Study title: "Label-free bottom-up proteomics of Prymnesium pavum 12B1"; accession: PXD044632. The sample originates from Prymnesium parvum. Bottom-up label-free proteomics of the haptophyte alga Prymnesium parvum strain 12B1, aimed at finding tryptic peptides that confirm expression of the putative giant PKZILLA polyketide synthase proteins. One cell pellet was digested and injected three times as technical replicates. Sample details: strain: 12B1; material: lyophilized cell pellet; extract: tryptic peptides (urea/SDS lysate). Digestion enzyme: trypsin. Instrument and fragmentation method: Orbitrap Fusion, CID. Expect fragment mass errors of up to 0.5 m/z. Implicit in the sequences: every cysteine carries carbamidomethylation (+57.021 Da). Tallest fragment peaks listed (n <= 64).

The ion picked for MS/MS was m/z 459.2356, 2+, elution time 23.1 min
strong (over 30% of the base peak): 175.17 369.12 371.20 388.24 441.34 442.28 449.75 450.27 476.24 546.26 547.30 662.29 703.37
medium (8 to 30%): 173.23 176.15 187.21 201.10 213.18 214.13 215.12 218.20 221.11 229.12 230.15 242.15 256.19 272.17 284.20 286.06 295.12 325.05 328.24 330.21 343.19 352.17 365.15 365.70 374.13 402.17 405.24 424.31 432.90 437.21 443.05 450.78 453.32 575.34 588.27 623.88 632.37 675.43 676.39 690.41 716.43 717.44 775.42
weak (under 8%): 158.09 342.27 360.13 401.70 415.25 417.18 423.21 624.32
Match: AAIDAATER
Chance of being right: 99%
Elemental formula: C37H64N12O15 | Theoretical neutral mass: 916.4614 Da | Bonds covered: 6 of 8 | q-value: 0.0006 | Source protein: Uncharacterized protein (AB1Y20_015021, A0AB34JZ57) | Protein positions: 89-97
Explained peaks: y1-NH3 158.09 | y1 175.17 | b3 256.19 | b4 371.20 | y7^2 or y3-NH3 388.24 | y3 405.24 | parent-H2O^2 450.27 | y4 476.24 | y5 547.30 | y6 662.29 | y7 775.42